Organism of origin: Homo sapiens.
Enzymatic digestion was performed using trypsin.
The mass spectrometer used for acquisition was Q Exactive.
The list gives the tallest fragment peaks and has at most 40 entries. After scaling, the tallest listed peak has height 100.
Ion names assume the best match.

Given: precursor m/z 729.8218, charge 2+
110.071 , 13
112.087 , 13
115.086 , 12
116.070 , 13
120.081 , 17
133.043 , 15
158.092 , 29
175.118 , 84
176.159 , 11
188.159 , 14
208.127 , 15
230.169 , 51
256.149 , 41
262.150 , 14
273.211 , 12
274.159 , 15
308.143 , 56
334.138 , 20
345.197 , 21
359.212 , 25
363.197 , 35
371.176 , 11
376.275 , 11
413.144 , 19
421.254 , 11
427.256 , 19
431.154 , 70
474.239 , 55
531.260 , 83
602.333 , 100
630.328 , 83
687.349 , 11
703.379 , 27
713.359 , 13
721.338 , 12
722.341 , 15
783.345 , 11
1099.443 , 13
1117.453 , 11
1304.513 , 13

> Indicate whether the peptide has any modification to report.
Yes. Reportable: a TMT 6/10/11-plex tag on the N-terminus.

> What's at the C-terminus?
R (arginine).

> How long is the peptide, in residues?
10 amino acid residues.

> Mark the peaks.
y1 +R (175.118), y2 +S (262.150), y3 +T (363.197), b1 +(+229.16)-D (345.197), b4 +NFD (721.338), y1-NH3 (158.092), imm(R-NH3) (112.087), imm(F) (120.081), tag ion (230.169)

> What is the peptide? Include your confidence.
(+229.16)-DNFDEMDTSR
Est. probability: 99%

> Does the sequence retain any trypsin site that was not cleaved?
None.

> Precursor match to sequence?
Using the theoretical m/z of 729.8221, one obtains an error of -0.4 ppm.

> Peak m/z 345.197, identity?
The peak at m/z 345.197 is b1: the first residue (D), charge 1+.